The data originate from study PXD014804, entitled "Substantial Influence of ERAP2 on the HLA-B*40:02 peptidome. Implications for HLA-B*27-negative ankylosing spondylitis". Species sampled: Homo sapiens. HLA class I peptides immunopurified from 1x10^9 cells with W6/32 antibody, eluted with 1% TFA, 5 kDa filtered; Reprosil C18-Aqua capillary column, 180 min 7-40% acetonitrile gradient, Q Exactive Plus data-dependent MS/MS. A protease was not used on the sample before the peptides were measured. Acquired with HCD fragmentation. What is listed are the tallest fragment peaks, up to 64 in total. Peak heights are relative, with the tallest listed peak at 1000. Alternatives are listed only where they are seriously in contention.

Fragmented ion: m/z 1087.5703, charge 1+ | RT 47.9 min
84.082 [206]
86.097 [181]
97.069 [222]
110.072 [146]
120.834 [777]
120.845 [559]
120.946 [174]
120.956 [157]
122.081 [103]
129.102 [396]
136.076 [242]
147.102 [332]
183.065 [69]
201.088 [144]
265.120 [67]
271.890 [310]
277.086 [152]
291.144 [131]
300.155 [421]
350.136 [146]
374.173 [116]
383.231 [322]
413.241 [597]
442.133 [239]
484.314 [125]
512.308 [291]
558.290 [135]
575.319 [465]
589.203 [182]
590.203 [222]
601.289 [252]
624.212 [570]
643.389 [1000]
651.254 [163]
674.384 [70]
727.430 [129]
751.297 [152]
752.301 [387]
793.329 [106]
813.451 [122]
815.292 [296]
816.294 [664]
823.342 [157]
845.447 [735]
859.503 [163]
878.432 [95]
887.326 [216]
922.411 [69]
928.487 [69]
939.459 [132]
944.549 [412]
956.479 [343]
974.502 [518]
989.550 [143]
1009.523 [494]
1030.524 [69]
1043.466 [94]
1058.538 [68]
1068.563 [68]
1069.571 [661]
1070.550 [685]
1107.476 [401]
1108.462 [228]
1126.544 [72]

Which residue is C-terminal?
Leucine or isoleucine (L/I).

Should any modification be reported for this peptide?
Nope.

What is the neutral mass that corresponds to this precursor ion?
Taking the proton mass 1.00728 off the m/z and then multiplying by 1 gives 1086.563 Da.

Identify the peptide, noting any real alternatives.
IESDRQNLL
Match confidence: 99%

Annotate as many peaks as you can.
86.097 Imm-L/I, 601.289 b5, 643.389 y5, 845.447 y7, 928.487 a8, 939.459 b8-NH3, 956.479 b8, 1069.571 precursor-H2O, 1070.550 precursor-NH3

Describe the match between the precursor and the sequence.
-3.6 ppm, based on a calculated m/z of 1087.5742.

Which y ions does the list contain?
y5 and y7.

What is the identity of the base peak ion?
m/z 643.389 corresponds to y5, i.e. the last 5 residues (RQNLL), charge 1+.